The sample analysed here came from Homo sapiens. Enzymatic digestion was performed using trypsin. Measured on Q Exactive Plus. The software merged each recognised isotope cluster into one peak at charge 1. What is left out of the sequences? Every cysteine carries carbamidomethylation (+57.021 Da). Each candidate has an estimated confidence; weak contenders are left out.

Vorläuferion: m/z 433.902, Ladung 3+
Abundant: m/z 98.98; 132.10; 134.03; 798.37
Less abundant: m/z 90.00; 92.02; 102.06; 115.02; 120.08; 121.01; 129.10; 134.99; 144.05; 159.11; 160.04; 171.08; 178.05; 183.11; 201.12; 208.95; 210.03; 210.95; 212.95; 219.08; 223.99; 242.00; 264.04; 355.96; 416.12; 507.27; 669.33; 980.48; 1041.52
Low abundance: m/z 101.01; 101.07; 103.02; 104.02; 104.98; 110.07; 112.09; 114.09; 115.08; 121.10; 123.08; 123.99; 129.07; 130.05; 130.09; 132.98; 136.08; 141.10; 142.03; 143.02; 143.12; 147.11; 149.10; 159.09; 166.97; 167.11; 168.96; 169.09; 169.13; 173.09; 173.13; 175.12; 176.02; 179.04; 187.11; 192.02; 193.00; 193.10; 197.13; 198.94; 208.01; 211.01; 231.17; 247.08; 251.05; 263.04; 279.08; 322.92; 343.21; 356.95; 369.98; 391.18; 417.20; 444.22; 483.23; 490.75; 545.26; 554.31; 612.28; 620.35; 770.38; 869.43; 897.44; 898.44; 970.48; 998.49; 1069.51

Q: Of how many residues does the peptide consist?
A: Peptide length = 12 residues.

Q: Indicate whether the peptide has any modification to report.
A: No modification to report.

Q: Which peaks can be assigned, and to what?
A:
102.06 → immonium E
112.09 → immonium R-NH3
114.09 → y1-H2O+
132.10 → y1+
159.11 → a2+
187.11 → b2+
231.17 → y2+
343.21 → b3+
391.18 → b7-NH3++
483.23 → RPND internal
490.75 → b9-H2O++
554.31 → b5+
669.33 → b6+
770.38 → a7+
798.37 → b7+
897.44 → b8+
980.48 → b9-H2O+
998.49 → b9+

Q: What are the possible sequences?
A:
* SVRPNDEVTAVL (very strong)

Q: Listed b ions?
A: b2, b3, b5, b6, b7, b8 and b9.